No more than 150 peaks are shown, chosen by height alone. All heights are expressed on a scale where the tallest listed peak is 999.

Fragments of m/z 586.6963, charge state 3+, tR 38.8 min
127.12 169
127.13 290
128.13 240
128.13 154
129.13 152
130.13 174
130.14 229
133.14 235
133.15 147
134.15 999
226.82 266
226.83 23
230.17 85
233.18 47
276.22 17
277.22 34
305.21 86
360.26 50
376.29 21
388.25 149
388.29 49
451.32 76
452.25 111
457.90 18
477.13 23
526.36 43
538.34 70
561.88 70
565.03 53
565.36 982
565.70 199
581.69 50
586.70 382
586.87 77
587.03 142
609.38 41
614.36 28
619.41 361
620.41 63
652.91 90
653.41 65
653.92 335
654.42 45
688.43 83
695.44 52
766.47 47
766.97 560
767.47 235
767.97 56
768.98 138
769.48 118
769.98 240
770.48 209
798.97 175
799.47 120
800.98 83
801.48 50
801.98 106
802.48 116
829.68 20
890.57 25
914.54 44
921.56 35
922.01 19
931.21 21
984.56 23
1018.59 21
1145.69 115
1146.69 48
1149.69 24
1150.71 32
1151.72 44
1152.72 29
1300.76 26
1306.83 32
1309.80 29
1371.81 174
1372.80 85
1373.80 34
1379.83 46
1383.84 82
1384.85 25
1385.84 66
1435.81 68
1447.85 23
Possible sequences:
1. (+304.21)-M(+15.99)PSAK(+304.21)PAK(+304.21): 98%
Precursor mass error: -1.2 ppm
Intensity explained: 54%
Backbone bonds with an ion: 5 of 7
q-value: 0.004
Protein match: Chemotaxis protein (Bd0663, Q6MQ24)
Location: 496-503
Neutral mass: 1757.067 Da
Order not shown by the fragments: P2-S3, P6-A7
Interpreted peaks:
reporter 127.12
reporter 127.13
reporter 128.13
reporter 128.13
reporter 129.13
reporter 130.13
reporter 130.14
reporter 133.14
reporter 133.15
reporter 134.15
cleaved tag 305.21
y1 451.32
b1 452.25
y4++ 526.36
y5++ 561.88
prec-CH4SO+++ 565.36
prec-CH4SO+++ isotope 565.70
prec+++ 586.70
prec+++ isotope 587.03
y3 619.41
y3 isotope 620.41
y7++ 653.92
y7++ isotope 654.42
y7 1306.83

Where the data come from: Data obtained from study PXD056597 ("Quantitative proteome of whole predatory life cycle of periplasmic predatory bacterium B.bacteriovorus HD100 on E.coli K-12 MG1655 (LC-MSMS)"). Species sampled: Bdellovibrio bacteriovorus HD100. The sample: strain: HD100 and K-12 MG1655; material: cell pellet; genotype: wild type; medium: Ca/HEPES buffer. Digestion was done with trypsin. The instrument used was Orbitrap Fusion Lumos.